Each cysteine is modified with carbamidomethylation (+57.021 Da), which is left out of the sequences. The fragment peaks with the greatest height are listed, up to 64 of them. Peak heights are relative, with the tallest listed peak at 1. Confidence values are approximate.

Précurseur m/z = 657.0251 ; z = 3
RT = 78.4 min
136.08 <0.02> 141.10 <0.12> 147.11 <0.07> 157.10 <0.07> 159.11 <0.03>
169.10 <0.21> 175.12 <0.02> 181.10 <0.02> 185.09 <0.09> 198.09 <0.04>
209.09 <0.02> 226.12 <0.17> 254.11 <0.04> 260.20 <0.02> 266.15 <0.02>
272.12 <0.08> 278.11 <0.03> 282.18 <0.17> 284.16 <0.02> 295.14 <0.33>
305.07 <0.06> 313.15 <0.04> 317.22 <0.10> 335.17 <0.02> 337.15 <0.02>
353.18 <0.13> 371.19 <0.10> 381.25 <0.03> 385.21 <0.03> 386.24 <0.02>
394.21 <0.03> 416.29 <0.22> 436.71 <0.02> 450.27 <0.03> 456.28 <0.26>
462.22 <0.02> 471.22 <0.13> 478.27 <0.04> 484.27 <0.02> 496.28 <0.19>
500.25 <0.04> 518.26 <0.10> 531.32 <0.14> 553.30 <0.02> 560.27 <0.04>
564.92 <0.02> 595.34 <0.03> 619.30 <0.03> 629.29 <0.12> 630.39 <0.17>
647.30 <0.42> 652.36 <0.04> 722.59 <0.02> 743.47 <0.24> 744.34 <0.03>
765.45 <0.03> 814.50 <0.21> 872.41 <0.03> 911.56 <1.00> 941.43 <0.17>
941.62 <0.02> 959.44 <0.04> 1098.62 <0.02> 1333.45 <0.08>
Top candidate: SPSVFEPQSVPALVDVGLK (prob. 0.99)
Mods: none | Formula: C90H145N21O28 | Precursor mass error: -1.7 ppm | Intensity explained: 86% | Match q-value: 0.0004 | Protein: Thiazole biosynthetic enzyme (SMACR_06409, A0A8S8ZIK3) | Precursor neutral mass: 1968.053 Da | Stretches of unproven order: S1-P2, P7-Q8
Matched peaks: y1 147.11, y2 260.20, y3 317.22, y3^2 159.11, y4 416.29, y5 531.32, y6 630.39, y7 743.47, y8 814.50, y9 911.56, y9^2 456.28, b2 185.09, b3 272.12, b4 371.19, b5 518.26, b6 647.30, b8 872.41, b9 959.44, b3-H2O 254.11, b4-H2O 353.18, b5-H2O 500.25, b6-H2O 629.29, b9-H2O 941.43, a2 157.10, a6 619.30, internal PA-CO 141.10, internal PA 169.10, internal PQ 226.12, internal PSV-H2O 266.15, internal PAL 282.18, internal PSV 284.16, internal PQS-H2O 295.14, internal PQS 313.15, internal VPAL 381.25, internal DVGL 385.21, internal PALVD 496.28, internal PSVFE 560.27, internal PALVDV 595.34

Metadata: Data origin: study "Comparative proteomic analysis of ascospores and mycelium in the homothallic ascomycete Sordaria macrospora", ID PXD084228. Sample source (organism): Sordaria macrospora. Conditions of this sample: genotype: wild type; medium: SWG medium. Proteolytic enzyme: trypsin. Instrument: Q Exactive HF, HCD.